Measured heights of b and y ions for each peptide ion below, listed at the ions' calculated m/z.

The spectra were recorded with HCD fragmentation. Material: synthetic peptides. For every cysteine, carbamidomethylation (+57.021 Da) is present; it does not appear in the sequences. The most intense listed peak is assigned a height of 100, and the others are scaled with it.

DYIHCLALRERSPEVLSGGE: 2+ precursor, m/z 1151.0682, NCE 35
148.060 = 33 y1
205.082 = 33 y2
262.103 = 21 y3
279.098 = 97 b2
349.135 = 26 y4
392.182 = 8 b3
462.219 = 14 y5
529.241 = 100 b4
561.288 = 7 y6
689.271 = 73 b5
714.364 = 31 b11++
714.876 = 15 y13++
750.394 = 11 y14++
757.880 = 9 b12++
787.383 = 22 y8
802.355 = 29 b6
870.928 = 56 b14++
873.392 = 31 b7
874.415 = 21 y9
886.952 = 16 y16++
955.481 = 34 y17++
986.476 = 11 b8
1012.023 = 16 y18++
1020.520 = 14 b17++
1030.516 = 31 y10
1077.542 = 8 b19++
1093.555 = 88 y19++
1142.578 = 67 b9
1159.559 = 16 y11

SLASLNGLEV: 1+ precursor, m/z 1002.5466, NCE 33
201.123 = 100 b2
272.160 = 58 b3
359.193 = 49 b4
472.277 = 14 b5
643.341 = 27 b7

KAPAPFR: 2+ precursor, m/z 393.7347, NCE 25
175.119 = 3 y1
200.139 = 13 b2
294.169 = 41 y5++
329.687 = 2 y6++
419.240 = 12 y3
490.277 = 2 y4
587.330 = 100 y5
658.367 = 28 y6

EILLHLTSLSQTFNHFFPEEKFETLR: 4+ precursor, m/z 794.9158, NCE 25
175.119 = 1 y1
243.134 = 1 b2
356.218 = 1 b3
389.251 = 1 y3
397.232 = 1 y6++
461.753 = 1 y7++
469.302 = 1 b4
518.293 = 1 y4
554.324 = 1 b10++
574.801 = 1 y9++
606.361 = 1 b5
648.335 = 1 y10++
665.362 = 1 y5
709.374 = 1 b18+++
719.445 = 1 b6
719.685 = 1 y17+++
721.869 = 1 y11++
752.388 = 1 b19+++
786.390 = 1 y19+++
790.399 = 1 y12++
795.402 = 100 b20+++
847.420 = 1 y13++
867.962 = 1 b15++
903.454 = 1 y22+++
920.954 = 1 y14++
941.497 = 1 b16++
971.478 = 1 y15++
1015.031 = 1 b17++
1016.538 = 1 y25+++
1063.557 = 1 b18++
1079.024 = 1 y17++

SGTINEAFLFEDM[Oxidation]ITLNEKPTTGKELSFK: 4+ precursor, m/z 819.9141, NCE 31
145.061 = 6 b2
147.113 = 18 y1
246.108 = 55 b3
294.181 = 15 y2
359.193 = 6 b4
381.213 = 20 y3
494.297 = 14 y4
554.306 = 21 y10++
564.977 = 5 y15+++
602.278 = 9 b6
618.353 = 12 y11++
623.340 = 13 y5
673.315 = 9 b7
682.875 = 6 y12++
739.896 = 20 y13++
782.063 = 6 y20+++
796.438 = 34 y14++
808.456 = 15 y7
819.758 = 7 y21+++
846.962 = 77 y15++
903.504 = 27 y16++
909.504 = 8 y8
933.468 = 15 b9
935.474 = 4 y24+++
973.488 = 4 y25+++
977.022 = 13 y17++
1034.535 = 32 y18++
1080.536 = 7 b10
1085.522 = 4 b19++
1099.057 = 30 y19++
1107.604 = 100 y10
1172.591 = 40 y20++
1229.133 = 18 y21++
1235.699 = 13 y11
1302.667 = 7 y22++
1364.742 = 7 y12
1478.785 = 14 y13
1591.869 = 6 y14
1692.917 = 5 y15